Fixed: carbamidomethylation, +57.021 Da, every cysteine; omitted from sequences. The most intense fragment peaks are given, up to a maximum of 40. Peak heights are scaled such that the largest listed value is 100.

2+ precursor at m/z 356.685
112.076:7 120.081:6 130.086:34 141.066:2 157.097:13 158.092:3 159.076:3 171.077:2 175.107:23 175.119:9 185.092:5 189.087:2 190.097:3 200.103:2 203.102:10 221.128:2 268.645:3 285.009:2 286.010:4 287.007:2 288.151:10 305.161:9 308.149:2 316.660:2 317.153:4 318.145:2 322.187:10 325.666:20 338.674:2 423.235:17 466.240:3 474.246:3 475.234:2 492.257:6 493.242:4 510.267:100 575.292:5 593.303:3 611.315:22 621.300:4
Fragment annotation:
175.119	y1
322.187	y2
423.235	y3
510.267	y4
611.315	y5
203.102	b2
158.092	y1-NH3
305.161	y2-NH3
492.257	y4-H2O
493.242	y4-NH3
593.303	y5-H2O
185.092	b2-H2O
175.107	a2
171.077	int. TS-H2O
189.087	int. TS
120.081	imm. F
Putative IDs: {"TTSTFR": "confident"}
Theoretical neutral mass: 711.3552 Da

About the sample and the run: Sample organism: Homo sapiens. MS2 fragmentation method: HCD.